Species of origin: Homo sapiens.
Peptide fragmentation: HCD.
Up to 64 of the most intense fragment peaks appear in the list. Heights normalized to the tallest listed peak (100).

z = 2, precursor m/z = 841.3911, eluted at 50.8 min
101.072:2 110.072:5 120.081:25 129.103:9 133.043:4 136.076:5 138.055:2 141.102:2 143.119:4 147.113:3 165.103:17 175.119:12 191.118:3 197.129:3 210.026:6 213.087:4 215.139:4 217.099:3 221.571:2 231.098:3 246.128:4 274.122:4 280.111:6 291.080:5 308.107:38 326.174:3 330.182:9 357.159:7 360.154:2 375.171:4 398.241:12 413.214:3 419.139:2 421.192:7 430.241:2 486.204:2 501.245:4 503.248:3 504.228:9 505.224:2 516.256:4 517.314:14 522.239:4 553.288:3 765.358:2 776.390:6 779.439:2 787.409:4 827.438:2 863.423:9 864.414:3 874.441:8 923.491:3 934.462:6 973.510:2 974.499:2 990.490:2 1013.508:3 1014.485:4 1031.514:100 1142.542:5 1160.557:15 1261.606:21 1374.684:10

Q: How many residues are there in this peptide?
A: Residues: 16.

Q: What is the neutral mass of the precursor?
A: 1680.768 Da, found by subtracting 1.00728 from the m/z and multiplying the difference by 2.

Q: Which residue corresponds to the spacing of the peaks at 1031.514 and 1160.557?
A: The two peaks differ by 129.043; this matches glutamate (E), residue mass 129.043.

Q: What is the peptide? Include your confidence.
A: FC[Carbamidomethyl]LTEPASGSDAASIR
Confidence: probable
Runners-up: none close

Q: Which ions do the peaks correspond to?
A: y11+ (1031.514), b2+ (308.107), imm. F (120.081), y13+ (1261.606), y12+ (1160.557), y5+ (517.314), y1+ (175.119), y14+ (1374.684), b4-H2O+ (504.228), y9+ (863.423), internal C[Carbamidomethyl]LT-H2O (357.159), b3+ (421.192), y8+ (776.390), a2+ (280.111), y10+ (934.462), y12-H2O+ (1142.542), internal C[Carbamidomethyl]L (274.122), y11-NH3+ (1014.485), imm. C(cam) (133.043), internal C[Carbamidomethyl]LT (375.171), y11++ (516.256), b4+ (522.239), internal TE-H2O (213.087), internal C[Carbamidomethyl]L-CO (246.128), internal LT (215.139), internal LT-H2O (197.129), y11-H2O+ (1013.508), internal TE (231.098)

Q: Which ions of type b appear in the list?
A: b2, b3 and b4.